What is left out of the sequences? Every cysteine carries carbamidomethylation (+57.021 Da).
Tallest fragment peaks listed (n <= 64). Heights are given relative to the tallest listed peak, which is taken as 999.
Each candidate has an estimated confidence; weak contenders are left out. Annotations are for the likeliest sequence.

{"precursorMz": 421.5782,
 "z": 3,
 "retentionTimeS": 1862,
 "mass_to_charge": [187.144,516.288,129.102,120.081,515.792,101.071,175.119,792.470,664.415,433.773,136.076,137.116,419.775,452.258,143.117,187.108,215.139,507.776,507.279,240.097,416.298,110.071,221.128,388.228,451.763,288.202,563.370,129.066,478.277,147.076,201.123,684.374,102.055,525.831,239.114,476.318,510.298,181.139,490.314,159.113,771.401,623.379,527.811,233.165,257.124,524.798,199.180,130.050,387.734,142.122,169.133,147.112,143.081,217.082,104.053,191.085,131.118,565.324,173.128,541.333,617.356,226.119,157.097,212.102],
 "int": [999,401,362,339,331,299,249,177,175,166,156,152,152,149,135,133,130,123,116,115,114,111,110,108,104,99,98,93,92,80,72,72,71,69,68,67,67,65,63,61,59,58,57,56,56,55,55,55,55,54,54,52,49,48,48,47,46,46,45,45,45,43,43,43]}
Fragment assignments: y1 +R (175.12) | y2 +I (288.20) | y3 +K (416.30) | y4 +F (563.37) | y5 +T (664.42) | y6 +Q (792.47) | y8^2 +QQ (524.80) | b2 +TL (215.14) | y6-H2O^2 (387.73) | y6-NH3^2 (388.23) | y7-H2O^2 (451.76) | y7-NH3^2 (452.26) | y8-H2O^2 (515.79) | y8-NH3^2 (516.29) | a2 (187.14) | internal-QQ (257.12) | immonium Q (101.07) | immonium F (120.08)
Proposed sequence: TLQQQTFKIR
Conf.: confident
Next best: -
Theoretical neutral mass: 1261.7143 Da; Intensity explained: 51%; Residues whose order the peaks leave open: T1-L2

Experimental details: This one is from Homo sapiens. Conditions of this sample: material: cell lysate; method: SILAC, Q Exactive; silac pair: MCF-10A vs MCF-7. Digest: trypsin. MS2 fragmentation method: HCD.